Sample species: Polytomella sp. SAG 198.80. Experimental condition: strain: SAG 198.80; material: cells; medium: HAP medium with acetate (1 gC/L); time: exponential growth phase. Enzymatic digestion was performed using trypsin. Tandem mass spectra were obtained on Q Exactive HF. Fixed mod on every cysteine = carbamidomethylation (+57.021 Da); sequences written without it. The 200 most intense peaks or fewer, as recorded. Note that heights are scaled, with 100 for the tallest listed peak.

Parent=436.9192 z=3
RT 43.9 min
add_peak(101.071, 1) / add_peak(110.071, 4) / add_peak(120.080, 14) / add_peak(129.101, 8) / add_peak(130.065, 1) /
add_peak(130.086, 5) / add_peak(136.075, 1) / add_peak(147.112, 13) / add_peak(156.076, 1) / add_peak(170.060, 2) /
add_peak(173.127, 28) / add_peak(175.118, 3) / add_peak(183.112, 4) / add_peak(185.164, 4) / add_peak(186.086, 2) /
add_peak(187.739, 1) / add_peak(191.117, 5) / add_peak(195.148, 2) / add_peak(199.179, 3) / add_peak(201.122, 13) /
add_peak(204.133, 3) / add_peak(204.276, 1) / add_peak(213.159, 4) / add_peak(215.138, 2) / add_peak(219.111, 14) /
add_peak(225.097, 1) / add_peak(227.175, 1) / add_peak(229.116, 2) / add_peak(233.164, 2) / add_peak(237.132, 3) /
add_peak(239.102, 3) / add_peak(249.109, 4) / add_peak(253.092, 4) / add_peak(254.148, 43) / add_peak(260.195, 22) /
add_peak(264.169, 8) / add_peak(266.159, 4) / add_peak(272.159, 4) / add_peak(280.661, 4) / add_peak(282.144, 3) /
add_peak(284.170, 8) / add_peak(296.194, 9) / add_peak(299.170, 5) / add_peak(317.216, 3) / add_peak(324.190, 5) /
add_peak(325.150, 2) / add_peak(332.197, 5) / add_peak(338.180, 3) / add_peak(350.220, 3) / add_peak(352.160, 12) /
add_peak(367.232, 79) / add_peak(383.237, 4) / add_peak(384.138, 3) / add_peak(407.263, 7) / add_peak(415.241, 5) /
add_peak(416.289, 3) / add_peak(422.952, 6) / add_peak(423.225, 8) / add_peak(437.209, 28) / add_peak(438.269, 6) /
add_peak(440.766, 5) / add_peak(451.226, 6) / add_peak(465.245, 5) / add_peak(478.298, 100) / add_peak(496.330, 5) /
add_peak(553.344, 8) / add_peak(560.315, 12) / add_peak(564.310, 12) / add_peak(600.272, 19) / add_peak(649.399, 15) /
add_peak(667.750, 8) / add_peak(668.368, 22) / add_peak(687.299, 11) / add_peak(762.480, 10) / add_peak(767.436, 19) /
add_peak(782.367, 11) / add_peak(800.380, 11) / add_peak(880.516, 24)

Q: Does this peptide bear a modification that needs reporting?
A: No, none.

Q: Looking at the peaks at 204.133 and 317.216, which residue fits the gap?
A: Measured gap 113.083 versus residue mass 113.084: a match to leucine or isoleucine (L/I).

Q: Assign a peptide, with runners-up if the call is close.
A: SLEVLVDHVLGK
Probability correct: 99%

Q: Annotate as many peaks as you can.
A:
- y1, 147.112
- y2, 204.133
- y3, 317.216
- y4, 416.289
- y5, 553.344
- y6, 668.368
- y7, 767.436
- y8, 880.516
- y8++, 440.766
- b2, 201.122
- y1-H2O, 129.101
- y1-NH3, 130.086
- b2-H2O, 183.112
- a2, 173.127
- internal-HVL, 350.220
- internal-VDH, 352.160
- internal-VDHV, 451.226
- internal-LVDH, 465.245
- immonium H, 110.071

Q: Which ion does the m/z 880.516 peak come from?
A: The signal at m/z 880.516 is annotated y8: the last 8 residues (LVDHVLGK), charge 1+.

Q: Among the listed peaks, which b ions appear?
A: b2.

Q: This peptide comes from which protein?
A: Uncharacterized protein (PPAR00522_LOCUS12532, A0A7S0V447, Polytomella parva), residues 108 to 119.